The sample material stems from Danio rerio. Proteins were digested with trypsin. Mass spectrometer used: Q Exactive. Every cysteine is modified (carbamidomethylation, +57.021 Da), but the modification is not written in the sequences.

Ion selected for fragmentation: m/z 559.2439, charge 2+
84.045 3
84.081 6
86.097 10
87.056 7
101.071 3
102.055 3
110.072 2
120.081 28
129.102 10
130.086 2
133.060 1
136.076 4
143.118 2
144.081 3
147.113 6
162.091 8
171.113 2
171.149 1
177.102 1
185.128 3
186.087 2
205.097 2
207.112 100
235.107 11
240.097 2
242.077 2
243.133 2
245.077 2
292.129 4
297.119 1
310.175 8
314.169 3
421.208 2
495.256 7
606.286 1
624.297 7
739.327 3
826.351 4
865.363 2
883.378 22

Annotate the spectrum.
y1 147.113; y2 310.175; y4 495.256; y5 624.297; y6 739.327; y7 826.351; y8 883.378; b2 235.107; b3 292.129; y1-H2O 129.102; y1-NH3 130.086; y3-NH3 421.208; y5-H2O 606.286; y8-H2O 865.363; a2 207.112; int(FG-CO) 177.102; int(GQ) 186.087; int(FG) 205.097; int(DE) 245.077; immonium E-H2O 84.045; immonium K-NH3 84.081; immonium Q 101.071; immonium E 102.055; immonium F 120.081; immonium Y 136.076

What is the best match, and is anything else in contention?
SFGSDEGQYK - 99%

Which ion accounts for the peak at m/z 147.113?
The peak at m/z 147.113 is assigned to y1, which represents the last residue (K), charge 1+.

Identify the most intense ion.
Peak m/z 207.112 -> a2: the first 2 residues (SF), charge 1+, minus CO.

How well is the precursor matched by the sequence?
With a calculated m/z of 559.2435, the error comes to +0.8 ppm.

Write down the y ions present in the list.
y1, y2, y4, y5, y6, y7 and y8.